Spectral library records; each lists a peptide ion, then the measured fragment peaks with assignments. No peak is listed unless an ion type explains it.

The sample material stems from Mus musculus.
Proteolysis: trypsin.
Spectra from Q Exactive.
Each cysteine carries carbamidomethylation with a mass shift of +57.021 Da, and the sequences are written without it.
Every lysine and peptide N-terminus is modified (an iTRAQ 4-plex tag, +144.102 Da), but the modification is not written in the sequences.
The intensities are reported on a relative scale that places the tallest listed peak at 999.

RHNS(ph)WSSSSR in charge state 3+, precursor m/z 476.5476
110.072 441 imm. H
112.087 208 imm. R-NH3
145.109 258 cleaved tag
158.093 264 y1-NH3
159.092 389 imm. W
175.119 567 y1
245.125 156 y2-NH3
252.109 88 internal HN
268.147 150 b3-NH3++
276.660 247 b3++
311.171 545 b4-H3PO4++
349.183 174 y3
421.243 89 b2-NH3
436.216 486 y4
438.268 171 b2
443.889 275 prec-H3PO4+++
505.237 87 y5-H2O
523.247 999 y5
552.314 137 b3
621.334 127 b4-H3PO4
709.323 173 y6
778.346 128 y7-H3PO4
Confidence in the match: 99%

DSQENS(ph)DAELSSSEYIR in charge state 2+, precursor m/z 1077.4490
101.071 79 imm. Q
102.055 60 imm. E
112.087 51 imm. R-NH3
136.076 206 imm. Y
145.109 205 cleaved tag
157.108 47 y1-H2O
158.092 133 y1-NH3
175.119 999 y1
201.124 55 internal LS
260.136 662 b1
288.202 123 y2
319.173 51 a2
347.168 227 b2
434.240 62 y3-NH3
447.232 249 a3
451.267 263 y3
457.216 204 b3-H2O
475.227 707 b3
576.275 216 a4
580.308 74 y4
604.270 641 b4
667.342 68 y5
718.312 253 b5
754.368 193 y6
787.332 66 b6-H3PO4
841.404 328 y7
902.362 190 b7-H3PO4
936.476 61 y8-H2O
954.486 328 y8
1028.459 141 prec-H3PO4++
1028.964 198 prec-H3PO4++ 13C
1083.528 150 y9
1102.445 56 b9-H3PO4
1154.569 472 y10
1338.610 200 y12-H3PO4
1452.653 321 y13-H3PO4
Confidence in the match: 99%

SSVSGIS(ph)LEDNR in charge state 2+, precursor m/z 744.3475
112.087 67 imm. R-NH3
145.109 127 cleaved tag
158.093 61 y1-NH3
175.119 250 y1
204.144 93 a1
232.140 129 b1
272.135 234 y2-NH3
289.162 999 y2
291.178 56 a2
301.163 70 b2-H2O
319.173 264 b2
387.162 18 y3-NH3
390.247 211 a3
400.231 87 b3-H2O
404.189 76 y3
418.242 164 b3
487.264 93 b4-H2O
505.273 86 b4
533.234 16 y4
544.285 66 b5-H2O
562.296 147 b5
646.315 73 y5
675.381 19 b6
695.358 173 prec-H3PO4++
715.335 69 y6-H3PO4
828.416 50 y7-H3PO4
885.445 153 y8-H3PO4
972.473 336 y9-H3PO4
986.533 19 b9-H3PO4
1071.541 101 y10-H3PO4
1101.555 23 b10-H3PO4
1158.572 126 y11-H3PO4
Confidence in the match: 99%